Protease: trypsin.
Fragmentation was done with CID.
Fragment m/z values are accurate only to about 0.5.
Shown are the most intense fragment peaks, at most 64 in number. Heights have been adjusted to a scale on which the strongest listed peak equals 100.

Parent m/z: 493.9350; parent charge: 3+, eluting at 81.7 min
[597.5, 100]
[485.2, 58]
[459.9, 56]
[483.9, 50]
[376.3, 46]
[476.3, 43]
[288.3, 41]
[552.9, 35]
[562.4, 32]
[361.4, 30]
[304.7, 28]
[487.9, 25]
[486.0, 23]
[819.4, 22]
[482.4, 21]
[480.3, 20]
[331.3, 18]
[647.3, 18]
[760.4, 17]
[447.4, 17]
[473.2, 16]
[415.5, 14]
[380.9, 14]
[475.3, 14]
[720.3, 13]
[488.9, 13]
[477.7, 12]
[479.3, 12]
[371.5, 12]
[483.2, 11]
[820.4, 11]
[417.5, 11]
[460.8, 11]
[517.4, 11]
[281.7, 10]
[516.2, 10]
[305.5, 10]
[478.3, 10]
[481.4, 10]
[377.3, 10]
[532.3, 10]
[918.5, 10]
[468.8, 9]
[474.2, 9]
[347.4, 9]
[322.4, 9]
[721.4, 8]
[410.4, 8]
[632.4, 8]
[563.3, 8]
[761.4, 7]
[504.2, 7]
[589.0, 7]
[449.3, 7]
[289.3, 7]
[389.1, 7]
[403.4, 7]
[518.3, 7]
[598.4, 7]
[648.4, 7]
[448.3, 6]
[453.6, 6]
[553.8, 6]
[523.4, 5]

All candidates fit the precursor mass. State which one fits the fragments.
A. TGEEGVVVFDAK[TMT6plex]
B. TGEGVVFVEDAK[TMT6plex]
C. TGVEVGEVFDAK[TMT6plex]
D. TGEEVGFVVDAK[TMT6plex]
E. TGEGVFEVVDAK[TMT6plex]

D

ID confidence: 99%
Identified fragments: 376.3 [y1+], 447.4 [y2+], 562.4 [y3+], 281.7 [y3++], 331.3 [y4++], 760.4 [y5+], 380.9 [y5++], 532.3 [y8++], 288.3 [b3+], 516.2 [b5+], 720.3 [b7+], 819.4 [b8+], 410.4 [b8++], 918.5 [b9+], 459.9 [b9++], 517.4 [b10++], 552.9 [b11++], 523.4 [y8-H2O++], 377.3 [y1+ isotope], 448.3 [y2+ isotope], 563.3 [y3+ isotope], 761.4 [y5+ isotope], 820.4 [b8+ isotope]